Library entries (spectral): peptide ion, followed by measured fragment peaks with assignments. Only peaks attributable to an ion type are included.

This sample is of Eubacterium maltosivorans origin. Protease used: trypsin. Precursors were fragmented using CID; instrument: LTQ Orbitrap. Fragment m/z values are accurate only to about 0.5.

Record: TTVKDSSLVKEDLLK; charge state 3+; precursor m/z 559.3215
    373.28 : 57.0% = y3+
    617.26 : 18.1% = y5+
    624.32 : 49.1% = y11++
    643.42 : 11.4% = b12-H2O++
    652.66 : 44.7% = b12++
    687.92 : 25.8% = y12++
    737.70 : 100.0% = y13++
    745.47 : 20.9% = y6+
    746.54 : 10.8% = y6+ M+1
    832.42 : 19.7% = b8+
    844.49 : 17.5% = y7+
Confidence: 0.99

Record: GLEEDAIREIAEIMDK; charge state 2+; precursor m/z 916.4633
    262.25 : 29.0% = y2+
    401.16 : 26.2% = a4+
    506.30 : 26.6% = y4+
    615.52 : 35.0% = b6+
    617.31 : 21.9% = y5-H2O+
    767.37 : 13.6% = y13++
    907.56 : 60.2% = p-H2O++
    1013.61 : 27.5% = b9+
    1108.68 : 10.8% = b10-H2O+
    1126.66 : 26.0% = b10+
    1197.61 : 35.7% = b11+
    1326.64 : 100.0% = b12+
    1439.96 : 95.8% = b13+
    1440.87 : 82.7% = b13+ M+1
    1570.75 : 20.0% = b14+
    1685.75 : 31.7% = b15+
Confidence: 0.98

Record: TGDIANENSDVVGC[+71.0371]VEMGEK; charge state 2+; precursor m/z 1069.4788
    464.30 : 17.6% = y4+
    797.39 : 21.9% = b8-H2O+
    798.54 : 13.5% = b8-H2O+ M+1
    866.28 : 18.2% = y7+
    923.42 : 100.0% = y8+
    924.52 : 32.7% = y8+ M+1
    999.20 : 13.4% = b10-H2O+
    1022.25 : 60.6% = y9+
    1116.33 : 36.3% = b11+
    1121.70 : 19.2% = y10+
    1215.31 : 88.3% = b12+
    1216.21 : 36.3% = b12+ M+1
    1323.38 : 23.3% = y12+
    1437.48 : 50.8% = y13+
    1438.67 : 27.8% = y13+ M+1
    1566.56 : 12.6% = y14+
    1674.65 : 19.0% = b16+
    1751.92 : 12.4% = y16+
Confidence: 0.99